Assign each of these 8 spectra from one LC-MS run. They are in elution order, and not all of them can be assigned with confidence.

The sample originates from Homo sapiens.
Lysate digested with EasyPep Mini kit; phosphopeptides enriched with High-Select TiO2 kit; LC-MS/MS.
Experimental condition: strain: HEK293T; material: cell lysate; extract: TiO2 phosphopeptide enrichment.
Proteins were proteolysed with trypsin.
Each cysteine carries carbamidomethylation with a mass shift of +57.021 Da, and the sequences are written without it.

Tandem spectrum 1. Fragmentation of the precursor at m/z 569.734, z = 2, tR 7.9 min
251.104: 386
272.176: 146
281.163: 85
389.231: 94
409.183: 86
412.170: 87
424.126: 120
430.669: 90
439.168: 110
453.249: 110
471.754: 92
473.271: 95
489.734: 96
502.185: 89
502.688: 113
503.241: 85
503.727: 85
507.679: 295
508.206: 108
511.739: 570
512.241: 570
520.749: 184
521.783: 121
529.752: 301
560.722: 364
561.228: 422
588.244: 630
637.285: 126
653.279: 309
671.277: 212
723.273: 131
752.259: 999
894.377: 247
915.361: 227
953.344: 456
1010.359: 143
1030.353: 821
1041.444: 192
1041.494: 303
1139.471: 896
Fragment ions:
- 588.244: y4
- 953.344: y7
- 1010.359: y8
- 671.277: y5-H3PO4
- 453.249: b5-H3PO4
- 894.377: b8-H3PO4
- 520.749: precursor-H3PO4 2+
- 560.722: precursor-H2O 2+
- 561.228: precursor-NH3 2+
Call: KGPST[Phospho]PY[Phospho]TK
ID confidence: 0.85
Competing matches: KGPS[Phospho]TPY[Phospho]TK [0.10]
The site of the modification is ambiguous.
Explained intensity: 26%
Species: Homo sapiens

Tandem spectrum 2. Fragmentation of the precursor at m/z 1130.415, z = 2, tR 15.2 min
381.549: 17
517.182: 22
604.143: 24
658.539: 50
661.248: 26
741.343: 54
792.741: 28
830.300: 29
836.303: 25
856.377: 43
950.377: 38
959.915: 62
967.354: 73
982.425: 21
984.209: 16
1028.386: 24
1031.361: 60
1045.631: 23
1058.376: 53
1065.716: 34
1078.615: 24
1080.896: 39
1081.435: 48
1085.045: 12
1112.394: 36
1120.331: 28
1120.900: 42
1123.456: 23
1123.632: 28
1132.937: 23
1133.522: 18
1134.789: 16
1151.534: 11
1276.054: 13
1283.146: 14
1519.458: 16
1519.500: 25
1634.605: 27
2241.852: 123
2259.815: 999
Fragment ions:
- 741.343: y7
- 856.377: y8
- 836.303: b7
- 1519.458: b13
- 1081.435: precursor-H3PO4 2+
- 2259.815: precursor
Call: EDDPSYEQS[Phospho]SGEDDGGHVEK
ID confidence: 0.25
Competing matches: EDDPSYEQSS[Phospho]GEDDGGHVEK [0.25]; EDDPSY[Phospho]EQSSGEDDGGHVEK [0.05]; something else [0.45]
The site of the modification is ambiguous.

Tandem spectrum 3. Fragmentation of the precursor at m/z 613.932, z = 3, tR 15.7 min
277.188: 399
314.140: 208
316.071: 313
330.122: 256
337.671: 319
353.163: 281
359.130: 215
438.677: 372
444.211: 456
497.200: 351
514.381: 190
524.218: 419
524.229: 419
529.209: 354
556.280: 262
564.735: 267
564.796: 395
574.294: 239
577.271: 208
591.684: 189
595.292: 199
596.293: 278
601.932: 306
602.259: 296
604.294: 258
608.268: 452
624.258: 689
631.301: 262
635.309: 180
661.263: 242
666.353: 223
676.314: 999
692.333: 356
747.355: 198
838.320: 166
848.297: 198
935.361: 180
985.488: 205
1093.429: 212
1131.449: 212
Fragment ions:
- 676.314: y6
- 747.355: y7
- 692.333: b6
- 935.361: b7
- 1093.429: b9
- 444.211: y9-H2O 2+
- 577.271: b5-H2O
- 337.671: b6-H2O 2+
Call: ELHNTPY[Phospho]GTASEPSEK
ID confidence: 0.90
Competing matches: none
Explained intensity: 24%
Species: Homo sapiens

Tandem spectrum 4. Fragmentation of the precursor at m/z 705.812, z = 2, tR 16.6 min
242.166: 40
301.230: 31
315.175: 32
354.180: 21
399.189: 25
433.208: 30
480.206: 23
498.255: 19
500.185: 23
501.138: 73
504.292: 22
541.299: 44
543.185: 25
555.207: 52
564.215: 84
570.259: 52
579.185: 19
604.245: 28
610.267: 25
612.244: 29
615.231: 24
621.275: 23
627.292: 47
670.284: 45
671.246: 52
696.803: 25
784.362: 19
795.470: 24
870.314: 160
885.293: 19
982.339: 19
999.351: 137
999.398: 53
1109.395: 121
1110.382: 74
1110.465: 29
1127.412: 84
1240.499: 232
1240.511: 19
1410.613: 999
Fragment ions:
- 433.208: y3
- 570.259: y4
- 627.292: y5
- 870.314: y6
- 999.351: y7
- 500.185: y7 2+
- 1127.412: y8
- 564.215: y8 2+
- 1240.499: y9
- 670.284: y10 2+
- 541.299: b5
- 610.267: y5-NH3
- 982.339: y7-NH3
- 1109.395: y8-H2O
- 1110.382: y8-NH3
- 555.207: y8-H2O 2+
- 612.244: y9-NH3 2+
- 696.803: precursor-H2O 2+
- 1410.613: precursor
- 501.138: internal QEY[Phospho]
Call: AVLQEY[Phospho]GHEER
ID confidence: 0.99
Competing matches: none
Explained intensity: 81%
Species: Homo sapiens

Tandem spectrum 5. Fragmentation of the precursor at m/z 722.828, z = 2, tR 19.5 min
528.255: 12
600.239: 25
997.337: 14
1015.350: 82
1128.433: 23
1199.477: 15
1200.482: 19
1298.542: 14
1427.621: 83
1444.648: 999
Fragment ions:
- 528.255: b4
- 1015.350: b7
- 1128.433: b8
- 1199.477: b9
- 600.239: b9 2+
- 1298.542: b10
- 997.337: b7-H2O
- 1444.648: precursor
- 1200.482: b9 M+1
Call: NRQEY[Phospho]EDIAVK
ID confidence: 0.90
Competing matches: none
Explained intensity: 94%
Species: Homo sapiens

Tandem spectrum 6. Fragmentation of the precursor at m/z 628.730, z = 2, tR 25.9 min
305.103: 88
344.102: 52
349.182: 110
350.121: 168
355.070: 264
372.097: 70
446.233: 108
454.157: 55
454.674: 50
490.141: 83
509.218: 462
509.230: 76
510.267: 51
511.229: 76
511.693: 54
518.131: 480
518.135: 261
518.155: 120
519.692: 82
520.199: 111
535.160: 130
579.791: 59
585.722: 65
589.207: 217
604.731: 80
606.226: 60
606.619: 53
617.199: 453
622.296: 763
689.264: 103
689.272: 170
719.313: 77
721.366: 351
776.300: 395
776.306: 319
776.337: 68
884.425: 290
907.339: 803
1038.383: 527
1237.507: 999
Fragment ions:
- 446.233: y4
- 689.264: y5
- 776.300: y6
- 907.339: y7
- 1038.383: y8
- 519.692: y8 2+
- 350.121: b3
Call: SMMMSY[Phospho]AAER
ID confidence: 0.99
Competing matches: none
Explained intensity: 25%
Species: Homo sapiens

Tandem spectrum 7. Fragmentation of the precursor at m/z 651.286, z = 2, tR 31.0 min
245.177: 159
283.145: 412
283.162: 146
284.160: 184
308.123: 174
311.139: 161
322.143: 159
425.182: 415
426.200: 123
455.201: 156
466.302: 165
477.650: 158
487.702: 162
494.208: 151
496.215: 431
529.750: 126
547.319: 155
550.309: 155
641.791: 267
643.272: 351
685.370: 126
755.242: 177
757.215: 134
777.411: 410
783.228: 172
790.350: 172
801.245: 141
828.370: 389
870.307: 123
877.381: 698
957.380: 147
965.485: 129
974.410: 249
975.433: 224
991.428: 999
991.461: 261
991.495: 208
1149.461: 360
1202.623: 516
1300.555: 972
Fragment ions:
- 547.319: y5
- 790.350: y6
- 877.381: y7
- 991.428: y8
- 496.215: y8 2+
- 311.139: b2
- 425.182: b3
- 755.242: b5
- 487.702: y8-NH3 2+
- 494.208: b4-H2O
- 283.145: a2
Call: YFNSY[Phospho]TLTGR
ID confidence: 0.90
Competing matches: none
Explained intensity: 36%
Species: Homo sapiens

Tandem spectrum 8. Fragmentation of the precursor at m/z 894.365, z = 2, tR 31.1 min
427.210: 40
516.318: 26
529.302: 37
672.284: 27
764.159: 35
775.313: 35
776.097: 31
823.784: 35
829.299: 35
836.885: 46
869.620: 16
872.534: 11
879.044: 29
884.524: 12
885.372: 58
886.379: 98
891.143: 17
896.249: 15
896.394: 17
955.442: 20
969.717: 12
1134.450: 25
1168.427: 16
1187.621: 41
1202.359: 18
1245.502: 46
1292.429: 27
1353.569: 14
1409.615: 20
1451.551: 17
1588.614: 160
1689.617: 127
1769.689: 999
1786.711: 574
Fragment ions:
- 516.318: y4
- 1134.450: y8
- 1451.551: y11
- 1588.614: y12
- 1245.502: y9-H2O
Call: QAHGMEMDY[Phospho]EEVIR
ID confidence: 0.90
Competing matches: none
Explained intensity: 10%
Species: Homo sapiens